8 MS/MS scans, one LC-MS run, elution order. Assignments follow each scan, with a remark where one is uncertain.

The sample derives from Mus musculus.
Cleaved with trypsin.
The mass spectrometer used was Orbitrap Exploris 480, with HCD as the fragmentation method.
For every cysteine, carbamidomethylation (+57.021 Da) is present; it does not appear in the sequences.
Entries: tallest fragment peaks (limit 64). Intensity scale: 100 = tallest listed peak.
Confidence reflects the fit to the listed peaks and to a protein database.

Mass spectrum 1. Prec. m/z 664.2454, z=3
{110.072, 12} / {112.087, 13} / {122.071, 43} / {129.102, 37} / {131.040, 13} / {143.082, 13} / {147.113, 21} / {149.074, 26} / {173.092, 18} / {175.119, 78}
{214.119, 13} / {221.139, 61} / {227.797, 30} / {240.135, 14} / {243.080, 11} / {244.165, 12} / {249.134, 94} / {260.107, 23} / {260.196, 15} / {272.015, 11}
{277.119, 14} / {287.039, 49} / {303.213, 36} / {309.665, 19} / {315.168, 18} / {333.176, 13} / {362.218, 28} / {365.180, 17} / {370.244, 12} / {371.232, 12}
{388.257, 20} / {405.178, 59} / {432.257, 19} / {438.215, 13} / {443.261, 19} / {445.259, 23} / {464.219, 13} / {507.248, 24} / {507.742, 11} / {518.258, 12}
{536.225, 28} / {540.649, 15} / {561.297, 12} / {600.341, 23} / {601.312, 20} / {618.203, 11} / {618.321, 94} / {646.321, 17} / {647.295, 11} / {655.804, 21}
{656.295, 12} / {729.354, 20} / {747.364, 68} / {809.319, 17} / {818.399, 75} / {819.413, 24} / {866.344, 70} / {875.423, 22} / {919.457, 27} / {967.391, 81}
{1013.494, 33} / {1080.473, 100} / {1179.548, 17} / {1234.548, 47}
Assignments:
175.119 y1
303.213 y2
432.257 y3
561.297 y4
618.321 y5
309.665 y5(2+)
747.364 y6
818.399 y7
919.457 y8
260.107 b2
729.354 y6-H2O
365.180 y6-H2O(2+)
243.080 b2-NH3
112.087 Imm-R-NH3
Leading candidate: MQNDSAENETAEGEEKR and an iron(III) ion in place of three protons (+52.911 Da), position not fixed by the fragments
ID confidence: probable, 90%
Alternatives: none

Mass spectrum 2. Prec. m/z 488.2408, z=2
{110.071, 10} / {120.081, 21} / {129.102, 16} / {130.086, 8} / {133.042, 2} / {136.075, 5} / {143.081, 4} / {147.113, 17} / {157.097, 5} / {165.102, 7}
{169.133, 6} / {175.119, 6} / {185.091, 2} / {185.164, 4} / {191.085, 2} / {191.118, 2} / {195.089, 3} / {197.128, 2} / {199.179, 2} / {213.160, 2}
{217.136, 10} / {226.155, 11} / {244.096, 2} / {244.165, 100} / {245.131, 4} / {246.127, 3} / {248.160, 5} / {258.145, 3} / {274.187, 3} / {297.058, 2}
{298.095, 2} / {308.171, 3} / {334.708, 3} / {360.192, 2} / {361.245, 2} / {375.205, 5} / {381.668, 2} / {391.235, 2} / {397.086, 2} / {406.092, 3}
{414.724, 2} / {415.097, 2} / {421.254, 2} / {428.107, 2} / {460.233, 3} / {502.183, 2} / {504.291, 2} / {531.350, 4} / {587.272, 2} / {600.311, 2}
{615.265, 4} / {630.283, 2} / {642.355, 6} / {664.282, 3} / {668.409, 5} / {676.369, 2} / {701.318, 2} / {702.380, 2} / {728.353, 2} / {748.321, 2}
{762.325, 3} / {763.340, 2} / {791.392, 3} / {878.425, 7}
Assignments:
147.113 y1
391.235 y3
676.369 y6
791.392 y7
878.425 y8
185.091 b2
129.102 y1-H2O
130.086 y1-NH3
157.097 a2
120.081 Imm-F
Leading candidate: PSDTSPPFK
ID confidence: likely, 70%
Alternatives: PSDTSPFPK [unlikely, 10%]

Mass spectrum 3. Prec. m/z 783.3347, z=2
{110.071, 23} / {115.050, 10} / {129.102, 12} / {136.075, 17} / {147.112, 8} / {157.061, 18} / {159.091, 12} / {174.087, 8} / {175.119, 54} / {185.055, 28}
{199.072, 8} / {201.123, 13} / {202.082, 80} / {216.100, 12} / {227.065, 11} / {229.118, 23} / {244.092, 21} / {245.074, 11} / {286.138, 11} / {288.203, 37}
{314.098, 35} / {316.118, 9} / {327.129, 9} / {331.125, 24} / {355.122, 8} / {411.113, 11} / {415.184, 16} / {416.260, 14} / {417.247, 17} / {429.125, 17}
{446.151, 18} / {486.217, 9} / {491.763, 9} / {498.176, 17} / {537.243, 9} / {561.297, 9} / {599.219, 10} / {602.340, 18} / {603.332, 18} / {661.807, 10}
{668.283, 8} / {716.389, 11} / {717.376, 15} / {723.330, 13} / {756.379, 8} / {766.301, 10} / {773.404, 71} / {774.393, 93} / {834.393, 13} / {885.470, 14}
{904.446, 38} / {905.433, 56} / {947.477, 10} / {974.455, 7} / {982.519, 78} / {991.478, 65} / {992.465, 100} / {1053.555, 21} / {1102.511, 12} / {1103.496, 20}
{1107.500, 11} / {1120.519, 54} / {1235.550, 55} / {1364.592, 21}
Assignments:
175.119 y1
288.203 y2
416.260 y3
602.340 y4
716.389 y5
773.404 y6
904.446 y7
991.478 y8
1120.519 y9
1235.550 y10
1364.592 y11
202.082 b2
331.125 b3
446.151 b4
756.379 y6-NH3
974.455 y8-NH3
1102.511 y9-H2O
1103.496 y9-NH3
185.055 b2-NH3
314.098 b3-NH3
429.125 b4-NH3
174.087 a2
216.100 internal-NE-CO
227.065 internal-ED-H2O
244.092 internal-NE
245.074 internal-ED
159.091 Imm-W
Leading candidate: SNEDQ[+0.9840]SMGNWQIR
ID confidence: unlikely, 35%
Alternatives: SNEDQSMGN[+0.9840]WQIR [unlikely, 30%]; SNEDQSMGNWQ[+0.9840]IR [unlikely, 30%]

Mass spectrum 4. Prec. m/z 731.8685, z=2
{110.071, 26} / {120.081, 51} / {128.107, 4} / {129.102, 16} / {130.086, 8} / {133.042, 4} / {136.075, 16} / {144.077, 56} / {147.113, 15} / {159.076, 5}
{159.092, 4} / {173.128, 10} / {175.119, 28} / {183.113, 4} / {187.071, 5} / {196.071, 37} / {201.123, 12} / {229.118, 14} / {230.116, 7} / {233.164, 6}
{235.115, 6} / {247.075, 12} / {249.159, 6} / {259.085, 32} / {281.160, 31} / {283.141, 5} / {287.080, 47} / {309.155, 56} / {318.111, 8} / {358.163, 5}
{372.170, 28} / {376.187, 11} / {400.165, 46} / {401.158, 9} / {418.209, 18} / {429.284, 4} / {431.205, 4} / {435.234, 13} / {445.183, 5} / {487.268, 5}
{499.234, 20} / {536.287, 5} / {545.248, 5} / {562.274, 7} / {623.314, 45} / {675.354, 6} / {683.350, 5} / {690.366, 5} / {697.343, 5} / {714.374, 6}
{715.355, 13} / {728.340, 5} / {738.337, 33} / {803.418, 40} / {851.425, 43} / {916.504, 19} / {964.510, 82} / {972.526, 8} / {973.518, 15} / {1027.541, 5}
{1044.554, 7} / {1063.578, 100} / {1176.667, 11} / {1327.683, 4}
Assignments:
175.119 y1
562.274 y4
675.354 y5
803.418 y7
916.504 y8
1044.554 y9
247.075 b2
318.111 b3
431.205 y3-NH3
545.248 y4-NH3
715.355 y6-NH3
1027.541 y9-NH3
133.042 Imm-C(cam)
Leading candidate: MDATQIAGLNCLR
ID confidence: probable, 90%
Alternatives: none
Theoretical neutral mass: 1461.7068 Da
Share of listed intensity explained: 14%
Order not fixed by the main ion series: M1-D2, A7-G8, N10-L12

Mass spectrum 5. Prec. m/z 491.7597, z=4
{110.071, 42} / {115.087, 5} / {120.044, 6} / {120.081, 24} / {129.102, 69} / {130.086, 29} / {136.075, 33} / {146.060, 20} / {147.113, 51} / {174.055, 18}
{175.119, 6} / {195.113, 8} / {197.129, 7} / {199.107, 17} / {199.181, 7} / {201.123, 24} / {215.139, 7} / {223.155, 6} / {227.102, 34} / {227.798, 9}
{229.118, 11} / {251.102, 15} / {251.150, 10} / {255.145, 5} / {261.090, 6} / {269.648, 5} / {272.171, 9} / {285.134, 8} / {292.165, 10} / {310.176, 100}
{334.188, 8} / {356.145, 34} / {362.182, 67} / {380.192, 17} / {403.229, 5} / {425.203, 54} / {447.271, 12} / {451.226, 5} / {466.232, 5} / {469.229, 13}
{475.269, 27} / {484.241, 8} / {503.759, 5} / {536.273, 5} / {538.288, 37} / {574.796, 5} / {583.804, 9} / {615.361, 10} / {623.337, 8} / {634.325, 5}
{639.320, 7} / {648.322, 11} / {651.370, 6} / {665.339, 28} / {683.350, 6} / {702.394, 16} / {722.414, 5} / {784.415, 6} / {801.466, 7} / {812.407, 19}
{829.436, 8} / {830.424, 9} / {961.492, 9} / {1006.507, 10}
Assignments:
147.113 y1
310.176 y2
425.203 y3
538.288 y4
269.648 y4(2+)
651.370 y5
1006.507 y8
503.759 y8(2+)
380.192 b3
683.350 b5
830.424 b6
129.102 y1-H2O
130.086 y1-NH3
292.165 y2-H2O
362.182 b3-H2O
475.269 b4-H2O
665.339 b5-H2O
812.407 b6-H2O
583.804 b9-H2O(2+)
648.322 b10-H2O(2+)
215.139 a2
199.107 internal-PE-CO
201.123 internal-ID-CO
223.155 internal-IH-CO
227.102 internal-PE
229.118 internal-ID
251.150 internal-IH
356.145 internal-PEE
469.229 internal-PEEL
484.241 internal-KPEE
110.071 Imm-H
120.081 Imm-F
136.075 Imm-Y
Leading candidate: EIHLW[+3.9949]FKPEELIDYK
ID confidence: probable, 90%
Alternatives: none
Theoretical neutral mass: 1963.0091 Da
Share of listed intensity explained: 77%
Order not fixed by the main ion series: E1-H3, L4-W5, P8-E10

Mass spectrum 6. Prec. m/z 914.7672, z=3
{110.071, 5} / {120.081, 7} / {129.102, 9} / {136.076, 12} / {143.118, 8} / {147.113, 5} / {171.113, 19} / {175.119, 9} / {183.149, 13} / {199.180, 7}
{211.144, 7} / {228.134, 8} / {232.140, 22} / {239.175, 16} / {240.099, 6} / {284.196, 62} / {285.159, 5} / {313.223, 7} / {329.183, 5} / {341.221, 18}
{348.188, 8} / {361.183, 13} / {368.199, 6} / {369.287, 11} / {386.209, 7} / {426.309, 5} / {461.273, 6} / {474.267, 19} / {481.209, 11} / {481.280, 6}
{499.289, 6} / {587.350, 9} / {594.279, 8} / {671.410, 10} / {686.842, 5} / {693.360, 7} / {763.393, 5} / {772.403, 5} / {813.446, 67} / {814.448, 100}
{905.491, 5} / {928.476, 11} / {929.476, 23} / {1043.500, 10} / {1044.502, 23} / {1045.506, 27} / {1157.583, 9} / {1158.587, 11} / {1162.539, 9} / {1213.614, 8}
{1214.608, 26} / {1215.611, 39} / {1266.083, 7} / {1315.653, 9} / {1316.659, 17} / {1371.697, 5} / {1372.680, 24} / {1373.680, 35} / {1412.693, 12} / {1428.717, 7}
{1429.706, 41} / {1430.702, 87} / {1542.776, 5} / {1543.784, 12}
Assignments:
147.113 y1
348.188 y3
461.273 y4
671.410 y6
1162.539 y10
1372.680 y12
686.842 y12(2+)
481.209 b3
693.360 b5
129.102 y1-H2O
136.076 Imm-Y
1373.680 y12 isotope
Leading candidate: YVW[+31.9898]LVYEQEQPLSCDEPILSNK
ID confidence: possible, 40%
Alternatives: none

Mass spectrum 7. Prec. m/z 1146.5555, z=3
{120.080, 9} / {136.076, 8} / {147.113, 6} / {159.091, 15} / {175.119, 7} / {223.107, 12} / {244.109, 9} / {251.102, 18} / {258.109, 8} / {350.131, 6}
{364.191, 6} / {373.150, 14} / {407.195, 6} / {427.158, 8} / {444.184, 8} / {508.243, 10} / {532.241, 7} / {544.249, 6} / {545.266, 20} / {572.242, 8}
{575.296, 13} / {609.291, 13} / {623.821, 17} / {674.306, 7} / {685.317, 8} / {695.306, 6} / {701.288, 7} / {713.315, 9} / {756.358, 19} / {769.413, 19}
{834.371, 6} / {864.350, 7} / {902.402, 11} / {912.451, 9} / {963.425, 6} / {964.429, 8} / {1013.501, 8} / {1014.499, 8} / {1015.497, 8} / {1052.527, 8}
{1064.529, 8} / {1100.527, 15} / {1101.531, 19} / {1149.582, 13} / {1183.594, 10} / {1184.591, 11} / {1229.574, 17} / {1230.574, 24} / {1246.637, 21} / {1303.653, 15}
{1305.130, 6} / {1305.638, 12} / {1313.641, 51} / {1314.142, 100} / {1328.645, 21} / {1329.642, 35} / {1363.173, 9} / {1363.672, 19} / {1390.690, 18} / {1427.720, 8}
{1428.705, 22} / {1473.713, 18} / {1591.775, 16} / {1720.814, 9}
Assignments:
175.119 y1
769.413 y6
1052.527 y9
1149.582 y10
575.296 y10(2+)
1246.637 y11
623.821 y11(2+)
1303.653 y12
1390.690 y13
1064.529 y20(2+)
1313.641 y25(2+)
1363.173 y26(2+)
251.102 b2
713.315 b6
1305.130 y25-NH3(2+)
532.241 b5-H2O
695.306 b6-H2O
223.107 a2
685.317 a6
120.080 Imm-F
136.076 Imm-Y
1305.638 y25-NH3(2+) isotope
1314.142 y25(2+) isotope
1363.672 y26(2+) isotope
Leading candidate: SYIEGYVPSQADVAVFEAVSGPPPADLCHALR plus a sodium ion in place of a proton (+21.982 Da), site not determined
ID confidence: possible, 40%
Alternatives: none

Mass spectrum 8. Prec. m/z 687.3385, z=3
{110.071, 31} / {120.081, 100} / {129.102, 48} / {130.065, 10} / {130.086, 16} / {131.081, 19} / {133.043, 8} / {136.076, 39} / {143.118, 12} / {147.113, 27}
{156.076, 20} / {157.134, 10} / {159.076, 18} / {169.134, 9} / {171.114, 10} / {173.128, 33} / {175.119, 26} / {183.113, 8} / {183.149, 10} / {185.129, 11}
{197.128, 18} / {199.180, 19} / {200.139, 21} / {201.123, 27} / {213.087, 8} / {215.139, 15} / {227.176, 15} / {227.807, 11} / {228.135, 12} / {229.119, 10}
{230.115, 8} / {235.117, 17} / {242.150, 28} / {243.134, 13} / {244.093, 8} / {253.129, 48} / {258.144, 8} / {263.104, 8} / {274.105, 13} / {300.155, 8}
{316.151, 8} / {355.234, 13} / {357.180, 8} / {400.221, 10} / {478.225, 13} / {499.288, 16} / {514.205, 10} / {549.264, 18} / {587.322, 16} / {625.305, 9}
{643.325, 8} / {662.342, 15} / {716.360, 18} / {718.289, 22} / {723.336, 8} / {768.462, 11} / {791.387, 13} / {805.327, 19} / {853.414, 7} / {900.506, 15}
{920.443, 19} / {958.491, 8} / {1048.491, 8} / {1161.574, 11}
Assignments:
156.076 y1
253.129 y2
514.205 y4
718.289 y6
805.327 y7
159.076 b2
400.221 b4
499.288 b5
768.462 b8
235.117 y2-H2O
131.081 a2
110.071 Imm-H
120.081 Imm-F
133.043 Imm-C(cam)
Leading candidate: TGLQVIGVIENMSGFTCPH
ID confidence: confident, 99%
Alternatives: none
Theoretical neutral mass: 2058.9867 Da
Share of listed intensity explained: 32%
Order not fixed by the main ion series: T1-G2, L3-Q4, I6-V8, I9-M12, G14-F15, T16-C17